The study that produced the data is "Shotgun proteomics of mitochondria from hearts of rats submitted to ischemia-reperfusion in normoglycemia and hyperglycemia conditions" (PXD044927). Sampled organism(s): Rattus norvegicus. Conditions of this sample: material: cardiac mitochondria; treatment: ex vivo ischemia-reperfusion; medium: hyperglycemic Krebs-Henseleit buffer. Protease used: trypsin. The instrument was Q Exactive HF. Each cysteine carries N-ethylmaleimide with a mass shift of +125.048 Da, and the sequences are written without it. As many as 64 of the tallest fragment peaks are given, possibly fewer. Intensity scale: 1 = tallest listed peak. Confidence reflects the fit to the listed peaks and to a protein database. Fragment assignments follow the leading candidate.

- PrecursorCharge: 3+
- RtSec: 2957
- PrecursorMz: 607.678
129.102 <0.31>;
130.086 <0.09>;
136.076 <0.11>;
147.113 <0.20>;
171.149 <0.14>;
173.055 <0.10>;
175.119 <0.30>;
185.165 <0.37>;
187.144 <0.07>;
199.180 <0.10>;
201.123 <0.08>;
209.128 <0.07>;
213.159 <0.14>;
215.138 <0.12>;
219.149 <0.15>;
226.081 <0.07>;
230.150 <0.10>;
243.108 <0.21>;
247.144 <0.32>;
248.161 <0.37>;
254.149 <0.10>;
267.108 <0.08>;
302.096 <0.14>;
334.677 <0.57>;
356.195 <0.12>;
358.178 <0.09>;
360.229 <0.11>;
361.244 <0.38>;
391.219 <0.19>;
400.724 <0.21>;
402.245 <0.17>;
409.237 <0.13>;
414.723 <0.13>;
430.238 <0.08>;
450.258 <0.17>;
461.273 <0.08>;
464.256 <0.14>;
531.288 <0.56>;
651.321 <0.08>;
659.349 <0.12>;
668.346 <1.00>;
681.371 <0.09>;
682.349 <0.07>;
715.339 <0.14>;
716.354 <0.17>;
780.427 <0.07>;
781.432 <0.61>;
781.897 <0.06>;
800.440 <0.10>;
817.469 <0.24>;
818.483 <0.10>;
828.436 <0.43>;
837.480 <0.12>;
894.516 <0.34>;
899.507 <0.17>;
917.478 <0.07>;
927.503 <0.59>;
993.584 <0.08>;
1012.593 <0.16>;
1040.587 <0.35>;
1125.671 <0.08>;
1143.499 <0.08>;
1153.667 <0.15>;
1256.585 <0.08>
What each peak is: y1+ 175.119; int. LV-CO 185.165; int. LV 213.159; int. HE 267.108; y5++ 334.677; b6++ 358.178; y6++ 391.219; y3+ 402.245; b7++ 414.723; b8++ 464.256; y4+ 531.288; y5-NH3+ 651.321; y5+ 668.346; int. PNREAL 681.371; y6+ 781.432; a7+ 800.440; b7+ 828.436; y14++ 837.480; y7+ 894.516; a8+ 899.507; b8+ 927.503; y8+ 993.584; a9+ 1012.593; b9+ 1040.587; a10+ 1125.671; b10+ 1153.667
Candidate peptides: {"FPNREALVIIHENIR": "near certain"}
Elemental formula: C82H133N25O22
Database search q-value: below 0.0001
Neutral mass: 1820.012 Da
Order taken from the database: P2-A6, N13-I14